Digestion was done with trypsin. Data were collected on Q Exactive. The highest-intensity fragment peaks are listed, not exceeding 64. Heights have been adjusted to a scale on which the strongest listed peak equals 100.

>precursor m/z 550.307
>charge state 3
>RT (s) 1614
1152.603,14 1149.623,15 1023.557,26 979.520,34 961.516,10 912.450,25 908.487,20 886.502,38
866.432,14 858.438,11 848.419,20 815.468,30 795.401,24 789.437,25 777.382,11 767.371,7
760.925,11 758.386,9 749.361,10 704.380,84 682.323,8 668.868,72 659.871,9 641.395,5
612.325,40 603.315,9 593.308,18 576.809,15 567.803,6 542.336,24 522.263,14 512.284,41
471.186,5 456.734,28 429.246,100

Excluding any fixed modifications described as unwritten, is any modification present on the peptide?
No modifications to list.

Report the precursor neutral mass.
Using (m/z − 1.00728) × 3, the mass is 1647.899 Da.

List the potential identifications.
AGLALAEHASSVLPANK (99%)

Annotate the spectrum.
y4 (429.246), y10++ (512.284), y5 (542.336), y11-H2O++ (567.803), y11++ (576.809), y12-H2O++ (603.315), y12++ (612.325), y6 (641.395), y13-H2O++ (659.871), y13++ (668.868), y14++ (704.380), y15++ (760.925), y16++ (789.437), y8 (815.468), y9 (886.502), y10 (1023.557), y11 (1152.603)

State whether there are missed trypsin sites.
No site was missed.